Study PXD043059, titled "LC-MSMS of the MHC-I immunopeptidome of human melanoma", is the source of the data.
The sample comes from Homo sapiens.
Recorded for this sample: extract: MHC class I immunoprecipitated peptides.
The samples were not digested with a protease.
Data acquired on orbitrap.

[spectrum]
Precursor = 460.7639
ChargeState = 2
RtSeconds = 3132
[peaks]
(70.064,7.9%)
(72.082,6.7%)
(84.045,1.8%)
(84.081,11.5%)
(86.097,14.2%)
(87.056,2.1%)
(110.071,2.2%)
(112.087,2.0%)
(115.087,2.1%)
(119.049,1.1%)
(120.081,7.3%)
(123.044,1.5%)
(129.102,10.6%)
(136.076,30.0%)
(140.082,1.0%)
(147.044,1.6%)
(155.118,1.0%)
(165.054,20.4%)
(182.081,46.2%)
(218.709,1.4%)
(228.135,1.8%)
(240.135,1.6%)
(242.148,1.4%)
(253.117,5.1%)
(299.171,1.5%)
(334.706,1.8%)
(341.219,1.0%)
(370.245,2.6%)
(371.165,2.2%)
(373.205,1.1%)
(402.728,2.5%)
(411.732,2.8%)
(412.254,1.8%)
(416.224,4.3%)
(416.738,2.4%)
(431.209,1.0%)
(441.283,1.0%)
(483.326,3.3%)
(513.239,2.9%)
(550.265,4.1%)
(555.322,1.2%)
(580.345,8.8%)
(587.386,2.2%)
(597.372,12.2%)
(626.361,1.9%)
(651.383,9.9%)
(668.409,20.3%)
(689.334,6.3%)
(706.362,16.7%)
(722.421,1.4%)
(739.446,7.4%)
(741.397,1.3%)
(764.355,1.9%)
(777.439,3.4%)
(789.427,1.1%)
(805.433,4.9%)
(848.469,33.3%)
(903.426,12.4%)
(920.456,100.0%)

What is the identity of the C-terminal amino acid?
Tyrosine [Y].

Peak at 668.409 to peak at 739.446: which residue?
Observed 71.037, residue mass 71.037, matched to alanine (A).

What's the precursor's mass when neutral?
919.513 Da, obtained as 2 × (m/z − 1.00728).

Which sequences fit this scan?
1. KQILNAAY - almost certain

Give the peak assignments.
y1 at 182.08; y2 at 253.12; b3 at 370.25; b4 at 483.33; b5 at 597.37; b6 at 668.41; b6 2+ at 334.71; b7 at 739.45; b2-NH3 at 240.14; b5-NH3 at 580.35; b6-NH3 at 651.38; b7-NH3 at 722.42; internal LNA at 299.17; internal ILN at 341.22; internal ILNA at 412.25; immonium Q-NH3 at 84.05; immonium K-NH3 at 84.08; immonium L/I at 86.10; immonium N at 87.06; immonium Y at 136.08

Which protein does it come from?
Dual serine/threonine and tyrosine protein kinase (DSTYK, Q6XUX3), residues 518 to 525.

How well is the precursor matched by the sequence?
theoretical_mz=460.7636; error=+0.6 ppm.

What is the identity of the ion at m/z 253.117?
The ion observed at m/z 253.117 is y2. It represents the last 2 residues (AY), charge 1+.